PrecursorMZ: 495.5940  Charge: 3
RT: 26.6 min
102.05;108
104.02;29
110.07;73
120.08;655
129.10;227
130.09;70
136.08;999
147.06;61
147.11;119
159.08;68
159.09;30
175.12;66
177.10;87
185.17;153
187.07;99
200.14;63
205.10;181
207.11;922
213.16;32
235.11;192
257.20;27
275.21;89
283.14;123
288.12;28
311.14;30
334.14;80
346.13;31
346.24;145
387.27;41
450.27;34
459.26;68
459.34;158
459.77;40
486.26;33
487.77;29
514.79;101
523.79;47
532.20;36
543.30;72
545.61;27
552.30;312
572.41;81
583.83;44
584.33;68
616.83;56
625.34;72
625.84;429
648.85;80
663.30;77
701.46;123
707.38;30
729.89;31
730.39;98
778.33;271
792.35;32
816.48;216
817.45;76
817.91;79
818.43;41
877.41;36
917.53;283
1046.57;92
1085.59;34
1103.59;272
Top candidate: AYFGETDEILAKK
Reliability: high, 99%
PTMs: none | Molecular formula: C68H105N15O22 | Calculated monoisotopic mass: 1483.7559 Da | Observed mass: 1483.760 Da | Order not shown by the fragments: A1-Y2
Annotated peaks: 102.05 is imm. E, 120.08 is imm. F, 129.10 is y1-H2O, 130.09 is y1-NH3, 136.08 is imm. Y, 147.11 is y1, 159.08 is internal GE-CO, 177.10 is internal FG-CO, 187.07 is internal GE, 200.14 is internal AK, 205.10 is internal FG, 207.11 is a2, 235.11 is b2, 257.20 is y2-H2O, 275.21 is y2, 283.14 is internal YF-CO, 288.12 is internal GET, 311.14 is internal YF, 334.14 is internal FGE, 346.13 is internal ETD, 346.24 is y3, 450.27 is y8-H2O^2, 514.79 is y9-H2O^2, 523.79 is y9^2, 543.30 is y10-H2O^2, 552.30 is y10^2, 572.41 is y5, 616.83 is y11-H2O^2, 625.84 is y11^2, 701.46 is y6, 816.48 is y7, 917.53 is y8, 1046.57 is y9, 1103.59 is y10

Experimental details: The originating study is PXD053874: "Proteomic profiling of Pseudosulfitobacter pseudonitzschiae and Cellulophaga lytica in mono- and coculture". Species listed for the study: Cellulophaga lytica and Pseudosulfitobacter pseudonitzschiae. Conditions of this sample: material: cells from agar colonies; medium: RMAR agar (1.2% agar). Proteins were digested with trypsin. The peptide ions were fragmented by HCD; the mass spectrometer was Orbitrap Exploris 480.